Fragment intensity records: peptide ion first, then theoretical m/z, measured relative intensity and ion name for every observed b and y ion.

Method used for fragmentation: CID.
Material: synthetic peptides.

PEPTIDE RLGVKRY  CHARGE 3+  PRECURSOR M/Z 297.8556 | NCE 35
327.214 / 100 "b3+";
466.277 / 62 "y3+";
135.600 / 38 "b2++";
283.176 / 38 "y4++";
338.182 / 38 "y2+";
426.282 / 25 "b4+";
355.743 / 12 "b6++"

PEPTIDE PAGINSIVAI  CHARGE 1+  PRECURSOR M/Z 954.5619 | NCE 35
752.430 / 100 "b8+";
823.467 / 92 "b9+";
453.246 / 43 "b5+";
653.362 / 43 "b7+";
786.472 / 21 "y8+";
339.203 / 17 "b4+";
540.278 / 10 "b6+";
729.451 / 7 "y7+";
857.509 / 4 "y9+";
616.366 / 3 "y6+";
415.292 / 2 "y4+"

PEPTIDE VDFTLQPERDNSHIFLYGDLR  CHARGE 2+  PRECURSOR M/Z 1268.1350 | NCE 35
1161.087 / 100 "y19++";
1334.685 / 15 "y11+";
1201.585 / 14 "b10+";
1220.642 / 5 "y10+";
803.410 / 4 "y13++";
916.458 / 3 "y15++";
1124.537 / 3 "b19++";
883.467 / 2 "y7+";
996.551 / 2 "y8+";
1087.553 / 2 "y18++";
1133.610 / 2 "y9+";
1218.601 / 2 "y20++";
1449.712 / 2 "y12+";
1652.803 / 2 "b14+";
704.361 / 1 "b6+";
980.487 / 1 "y16++";
1315.628 / 1 "b11+";
1539.719 / 1 "b13+"